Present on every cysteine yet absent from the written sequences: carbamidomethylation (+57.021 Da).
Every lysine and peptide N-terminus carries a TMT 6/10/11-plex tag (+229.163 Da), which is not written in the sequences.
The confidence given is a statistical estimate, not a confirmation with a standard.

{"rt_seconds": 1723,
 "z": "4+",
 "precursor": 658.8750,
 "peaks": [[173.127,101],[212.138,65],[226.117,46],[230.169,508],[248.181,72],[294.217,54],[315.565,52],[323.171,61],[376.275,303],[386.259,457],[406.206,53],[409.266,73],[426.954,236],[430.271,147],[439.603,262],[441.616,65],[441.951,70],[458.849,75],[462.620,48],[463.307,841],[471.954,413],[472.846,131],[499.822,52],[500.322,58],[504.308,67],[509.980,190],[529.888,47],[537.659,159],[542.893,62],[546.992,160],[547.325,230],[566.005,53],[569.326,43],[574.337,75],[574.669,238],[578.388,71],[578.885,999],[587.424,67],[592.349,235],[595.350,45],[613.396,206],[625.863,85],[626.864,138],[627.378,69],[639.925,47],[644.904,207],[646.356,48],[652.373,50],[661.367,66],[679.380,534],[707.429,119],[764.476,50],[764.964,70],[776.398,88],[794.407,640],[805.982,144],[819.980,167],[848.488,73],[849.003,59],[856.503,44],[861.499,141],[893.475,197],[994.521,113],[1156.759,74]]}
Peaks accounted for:
y1 +K	376.275
y2 +S	463.307
y3 +E	592.349
y4 +S	679.380
y5 +D	794.407
y6 +V	893.475
y7 +T	994.521
b1 +K	587.424
b1^2+	294.217
b2^2+ +K	472.846
b2^3+	315.565
b4 +PD	1156.759
b4^2+	578.885
b4^3+	386.259
b5^3+ +C	439.603
b6^2+ +P	707.429
b6^3+	471.954
b7^3+ +P	504.308
b8^2+ +Q	819.980
b8^3+	546.992
y3-H2O	574.337
y4-H2O	661.367
y5-H2O	776.398
b9-H2O^2+	861.499
int. PQ	226.117
int. PPQ	323.171
intact tag	230.169
b8^3+ isotope	547.325
Possible sequences: {"KKPDCPPQTVDSESK": "99%"}
Chemical formula: C103[13C]16H198N24[15N]4O35S; Matched intensity: 68%; Protein's organism: Mus musculus; Observed mass: 2631.471 Da

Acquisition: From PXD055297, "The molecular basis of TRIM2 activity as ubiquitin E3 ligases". Species listed for the study: Homo sapiens and Mus musculus. The sample: method: TMT isobaric labelling, high pH reversed-phase fractionation, nanoLC-MS/MS DDA; fraction: fraction 3. Proteins were cut into peptides with trypsin. Note that fragmentation was by HCD.